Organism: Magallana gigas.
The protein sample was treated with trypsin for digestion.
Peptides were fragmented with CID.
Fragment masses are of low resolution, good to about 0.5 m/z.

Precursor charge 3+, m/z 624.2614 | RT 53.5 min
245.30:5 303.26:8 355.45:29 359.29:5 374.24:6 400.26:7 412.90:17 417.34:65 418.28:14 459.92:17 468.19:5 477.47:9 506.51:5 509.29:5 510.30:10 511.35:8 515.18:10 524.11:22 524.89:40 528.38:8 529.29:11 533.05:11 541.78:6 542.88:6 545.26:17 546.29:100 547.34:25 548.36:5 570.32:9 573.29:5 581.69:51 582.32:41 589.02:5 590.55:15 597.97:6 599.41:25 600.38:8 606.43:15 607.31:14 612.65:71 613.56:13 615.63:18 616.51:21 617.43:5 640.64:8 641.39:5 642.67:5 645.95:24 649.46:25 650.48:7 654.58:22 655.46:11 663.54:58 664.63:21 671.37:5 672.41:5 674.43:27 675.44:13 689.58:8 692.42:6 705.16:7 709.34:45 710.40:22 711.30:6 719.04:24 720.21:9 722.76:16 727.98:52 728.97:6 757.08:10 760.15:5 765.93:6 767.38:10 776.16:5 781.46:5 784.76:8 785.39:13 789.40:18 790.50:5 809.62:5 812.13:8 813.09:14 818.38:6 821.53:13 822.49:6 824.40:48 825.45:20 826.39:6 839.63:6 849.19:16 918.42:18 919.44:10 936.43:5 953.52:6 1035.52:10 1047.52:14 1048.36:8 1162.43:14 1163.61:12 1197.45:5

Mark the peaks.
- 303.26: y2 +QR
- 417.34: y3 +N
- 546.29: y4 +E
- 709.34: y5 +Y
- 355.45: y5++
- 824.40: y6 +D
- 412.90: y6++
- 953.52: y7 +E
- 477.47: y7++
- 541.78: y8++ +E
- 1197.45: y9 +D
- 599.41: y9++
- 757.08: y11++ +WE
- 821.53: y12++ +E
- 359.29: b3 +TKE
- 545.26: b4 +W
- 674.43: b5 +E
- 789.40: b6 +D
- 918.42: b7 +E
- 459.92: b7++
- 1047.52: b8 +E
- 1162.43: b9 +D
- 581.69: b9++
- 663.54: b10++ +Y
- 727.98: b11++ +E
- 784.76: b12++ +N
- 849.19: b13++ +Q
- 400.26: y3-NH3
- 529.29: y4-NH3
- 692.42: y5-NH3
- 936.43: y7-NH3
- 719.04: b11-H2O++
- 528.38: b4-NH3 or y4-H2O
- 418.28: y3 isotope
- 547.34: y4 isotope
- 675.44: b5 isotope
- 710.40: y5 isotope
- 790.50: b6 isotope
- 825.45: y6 isotope
- 919.44: b7 isotope
- 1048.36: b8 isotope
- 1163.61: b9 isotope

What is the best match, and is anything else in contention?
TKEWEDEEDYENQR
How sure: confident, 99%

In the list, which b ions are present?
b3, b4, b5, b6, b7, b8, b9, b10, b11, b12 and b13.

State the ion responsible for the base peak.
m/z 546.29 is due to y4, that is, the last 4 residues (ENQR), charge 1+.

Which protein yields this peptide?
protein-tyrosine-phosphatase (CGI_10025668, K1RCK0), residues 344 to 357; number of other genes with the same peptide: 2.